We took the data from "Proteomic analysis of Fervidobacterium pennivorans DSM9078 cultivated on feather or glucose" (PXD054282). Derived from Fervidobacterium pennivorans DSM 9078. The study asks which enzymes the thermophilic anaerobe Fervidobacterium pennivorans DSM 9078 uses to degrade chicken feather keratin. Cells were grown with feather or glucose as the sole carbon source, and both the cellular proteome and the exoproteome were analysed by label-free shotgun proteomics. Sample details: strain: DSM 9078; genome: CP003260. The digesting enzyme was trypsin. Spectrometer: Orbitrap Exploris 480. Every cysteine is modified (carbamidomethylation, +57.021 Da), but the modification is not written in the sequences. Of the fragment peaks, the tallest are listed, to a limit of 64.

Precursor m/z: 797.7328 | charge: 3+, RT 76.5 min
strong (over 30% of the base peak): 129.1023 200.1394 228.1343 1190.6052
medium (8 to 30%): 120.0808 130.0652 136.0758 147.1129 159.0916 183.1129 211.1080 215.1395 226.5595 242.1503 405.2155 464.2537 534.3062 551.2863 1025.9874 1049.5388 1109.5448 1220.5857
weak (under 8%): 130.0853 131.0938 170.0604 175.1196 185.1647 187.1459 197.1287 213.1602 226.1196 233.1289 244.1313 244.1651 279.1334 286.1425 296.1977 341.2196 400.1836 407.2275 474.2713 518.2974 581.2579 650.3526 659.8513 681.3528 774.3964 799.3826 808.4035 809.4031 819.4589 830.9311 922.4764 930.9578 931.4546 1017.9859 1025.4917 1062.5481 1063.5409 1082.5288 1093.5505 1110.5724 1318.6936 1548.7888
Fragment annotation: 129.1023 [y(1)-H2O], 130.0853 [y(1)-NH3], 136.0758 [Imm-Y], 147.1129 [y(1)], 159.0916 [Imm-W], 200.1394 [a(2)], 211.1080 [b(2)-NH3], 228.1343 [b(2)], 244.1313 [int DK], 286.1425 [int IGD], 341.2196 [b(3)], 400.1836 [int NIGD], 407.2275 [y(3)], 464.2537 [y(4)], 551.2863 [y(5)], 650.3526 [y(6)], 659.8513 [y(12)²⁺], 774.3964 [y(14)²⁺], 830.9311 [y(15)²⁺], 930.9578 [y(16)-H2O²⁺], 931.4546 [y(16)-NH3²⁺], 1025.9874 [y(18)²⁺], 1082.5288 [y(19)²⁺], 1093.5505 [y(10)], 1190.6052 [y(11)], 1318.6936 [y(12)]
Proposed peptide: INIGDW(diox)INDKPSEQVVSGPYK [85%]
Calculated monoisotopic mass: 2390.1754 Da
Share of listed intensity explained: 57%
Cleavages seen: 12 of 20
Stretches of unproven order: I1-N2, G4-W6, N8-D9, S12-V15, P19-Y20